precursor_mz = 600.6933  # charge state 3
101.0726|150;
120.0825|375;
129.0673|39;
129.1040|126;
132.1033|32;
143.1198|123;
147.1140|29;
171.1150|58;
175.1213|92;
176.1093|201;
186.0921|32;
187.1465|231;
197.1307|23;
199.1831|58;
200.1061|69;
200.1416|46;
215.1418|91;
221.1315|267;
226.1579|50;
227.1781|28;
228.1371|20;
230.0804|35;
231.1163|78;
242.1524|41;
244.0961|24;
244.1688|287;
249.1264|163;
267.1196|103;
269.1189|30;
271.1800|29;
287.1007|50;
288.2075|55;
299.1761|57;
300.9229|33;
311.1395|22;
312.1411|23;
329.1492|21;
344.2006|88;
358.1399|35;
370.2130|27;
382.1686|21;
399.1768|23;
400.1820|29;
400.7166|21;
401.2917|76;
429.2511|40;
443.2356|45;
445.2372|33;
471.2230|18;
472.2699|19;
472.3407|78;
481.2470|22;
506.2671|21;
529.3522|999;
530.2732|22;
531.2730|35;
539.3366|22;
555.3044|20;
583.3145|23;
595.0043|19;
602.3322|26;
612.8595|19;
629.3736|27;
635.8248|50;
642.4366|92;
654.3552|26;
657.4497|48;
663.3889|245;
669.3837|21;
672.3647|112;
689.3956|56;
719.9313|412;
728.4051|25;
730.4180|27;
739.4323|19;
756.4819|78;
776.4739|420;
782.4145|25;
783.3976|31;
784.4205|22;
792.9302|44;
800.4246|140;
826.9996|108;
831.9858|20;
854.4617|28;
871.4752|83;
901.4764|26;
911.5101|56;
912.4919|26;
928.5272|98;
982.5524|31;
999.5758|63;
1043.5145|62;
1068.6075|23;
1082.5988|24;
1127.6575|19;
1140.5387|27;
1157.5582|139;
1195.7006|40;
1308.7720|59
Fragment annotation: y1 at 147.11; y2 at 244.17; y4 at 429.25; y6 at 629.37; y7 at 730.42; y11^2 at 612.86; y12^2 at 663.39; y13^2 at 719.93; y14^2 at 776.47; y15^2 at 827.00; b2 at 249.13; y1-H2O at 129.10; y2-H2O at 226.16; b2-H2O at 231.12; b3-H2O at 344.20; a2 at 221.13; IGQ internal at 299.18; imm. Q at 101.07; imm. F at 120.08
Top candidate: FTIITRPQITSIGQPK (99%)
Modified residues: none
Elemental formula: C82H138N22O23
Monoisotopic mass: 1799.0305 Da
Mass error: +15.3 ppm
Cleavages seen: 10 of 15
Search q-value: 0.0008
Taxon: Leuconostoc gasicomitatum
Neutral mass: 1799.058 Da
Order not fixed by the main ion series: R6-I9, S11-I12, G13-Q14
Likely co-fragmented peptide: KTLEEAQAGDNIGALLR (3+, m/z 600.34): y1 at 175.12; y2 at 288.21; y3 at 401.29; y5 at 529.35; y6 at 642.44; b6 at 672.36; y7 at 756.48; b7 at 800.42; y9 at 928.53; y10 at 999.58; b10 at 1043.51; b11 at 1157.56

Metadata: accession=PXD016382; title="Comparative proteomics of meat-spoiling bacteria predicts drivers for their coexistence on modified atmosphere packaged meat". The sample: material: bacterial cells; medium: meat simulation medium; time: exponential growth phase. Cleavage enzyme: trypsin. Instrument: Q Exactive HF-X (fragmentation by HCD).